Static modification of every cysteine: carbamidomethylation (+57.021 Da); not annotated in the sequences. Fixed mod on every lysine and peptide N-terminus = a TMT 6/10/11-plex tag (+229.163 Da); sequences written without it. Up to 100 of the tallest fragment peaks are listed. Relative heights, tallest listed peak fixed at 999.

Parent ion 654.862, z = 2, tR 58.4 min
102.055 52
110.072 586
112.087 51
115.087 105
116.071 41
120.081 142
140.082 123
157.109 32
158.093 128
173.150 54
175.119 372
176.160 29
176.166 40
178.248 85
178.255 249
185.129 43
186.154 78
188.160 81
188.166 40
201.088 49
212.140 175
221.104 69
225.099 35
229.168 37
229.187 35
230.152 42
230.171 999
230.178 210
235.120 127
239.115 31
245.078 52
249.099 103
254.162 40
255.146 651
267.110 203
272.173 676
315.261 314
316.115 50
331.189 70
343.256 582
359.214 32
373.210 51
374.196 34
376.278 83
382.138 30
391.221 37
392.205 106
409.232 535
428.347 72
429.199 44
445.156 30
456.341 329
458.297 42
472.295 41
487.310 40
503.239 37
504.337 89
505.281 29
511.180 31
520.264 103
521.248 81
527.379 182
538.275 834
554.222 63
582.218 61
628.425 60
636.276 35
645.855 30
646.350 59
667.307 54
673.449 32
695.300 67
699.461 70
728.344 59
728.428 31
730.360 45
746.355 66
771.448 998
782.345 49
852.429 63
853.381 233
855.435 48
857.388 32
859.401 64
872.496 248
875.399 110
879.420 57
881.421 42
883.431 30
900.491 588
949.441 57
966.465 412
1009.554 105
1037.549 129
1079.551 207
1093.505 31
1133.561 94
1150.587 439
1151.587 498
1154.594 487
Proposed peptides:
- LIAEDEHPR [very strong]
Mods: only the fixed ones
Chemical formula: C54[13C]4H94N15[15N]O18
Share of listed intensity explained: 68%
Bonds covered: 7 of 8
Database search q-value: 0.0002
Source protein: Acetyl-CoA acetyltransferase (Dhaf_3545, B8FQA2)
Organism: Desulfitobacterium hafniense
Peaks accounted for:
intact tag: 230.17
b5: 771.45
y4: 538.28
y2: 272.17
y2-17: 255.15
b6: 900.49
imm(H): 110.07
b1: 343.26
y3: 409.23
y8: 966.47
y1: 175.12
b2: 456.34
a1: 315.26
a6: 872.50
y7: 853.38
internal EH: 267.11
b3: 527.38
b7: 1037.55
y1-17: 158.09
internal HP: 235.12
y3-17: 392.21
a7: 1009.55
y4-18: 520.26
internal EH-18: 249.10
y4-17: 521.25
a2: 428.35
precursor-17^2: 646.35
y8-17: 949.44
imm(E): 102.06
internal ED: 245.08
imm(R-17): 112.09
internal AED: 316.12
y6: 782.35
internal AE: 201.09
internal IAED: 429.20
internal IA: 185.13
y2-18: 254.16
y3-18: 391.22
y5-17: 636.28
y1-18: 157.11
internal EH-28: 239.12
internal EDEH: 511.18
precursor-18^2: 645.86
internal DEH: 382.14
internal AEDE: 445.16

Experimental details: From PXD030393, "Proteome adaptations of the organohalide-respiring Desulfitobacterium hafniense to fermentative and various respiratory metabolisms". The sample was sourced from Desulfitobacterium hafniense DCB-2. Sample details: strain: DCB-2; material: cells; extract: OFF-Gel peptide fraction; fraction: 02. Proteolysis: trypsin. These are HCD spectra acquired on Orbitrap Fusion Lumos.